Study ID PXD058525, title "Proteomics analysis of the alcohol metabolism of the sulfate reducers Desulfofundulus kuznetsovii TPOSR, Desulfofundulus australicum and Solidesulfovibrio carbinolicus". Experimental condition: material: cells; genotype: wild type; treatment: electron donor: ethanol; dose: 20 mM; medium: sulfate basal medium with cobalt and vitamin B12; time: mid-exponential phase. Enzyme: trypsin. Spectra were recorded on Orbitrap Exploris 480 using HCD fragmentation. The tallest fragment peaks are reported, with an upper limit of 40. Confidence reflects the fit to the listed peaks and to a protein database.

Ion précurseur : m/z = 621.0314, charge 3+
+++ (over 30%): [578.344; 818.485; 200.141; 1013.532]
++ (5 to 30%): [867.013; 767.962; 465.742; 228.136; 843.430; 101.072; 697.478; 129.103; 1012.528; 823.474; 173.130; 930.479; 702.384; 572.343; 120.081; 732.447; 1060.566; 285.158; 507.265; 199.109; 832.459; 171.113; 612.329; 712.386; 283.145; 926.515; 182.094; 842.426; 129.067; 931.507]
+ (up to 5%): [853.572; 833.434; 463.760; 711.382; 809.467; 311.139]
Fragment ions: 697.478 is y6, 853.572 is y8, 732.447 is y13 2+, 767.962 is y14 2+, 818.485 is y15 2+, 867.013 is y16 2+, 578.344 is y16 3+, 129.067 is b2, 809.467 is b16 2+, 129.103 is y1-H2O, 101.072 is a2
Top candidate: GAPTAERVPEGVALRIPK
Match confidence: probable, 90%
Modifications: none | Elemental formula: C82H141N25O24 | Theoretical neutral mass: 1860.0581 Da | Precursor mass error: +7.6 ppm | Explained intensity: 47% | Source protein: Colicin transporter (C3Y92_00180, A0A4V0YQB7) | Residues: 350-367 | Neutral mass: 1860.072 Da
Further peaks fit a co-eluting peptide: NIGIMAHIDAGK, charge 2, m/z 620.33; its peaks: 228.136 is b2, 285.158 is b3, 711.382 is y7, 842.426 is y8, 1012.528 is y10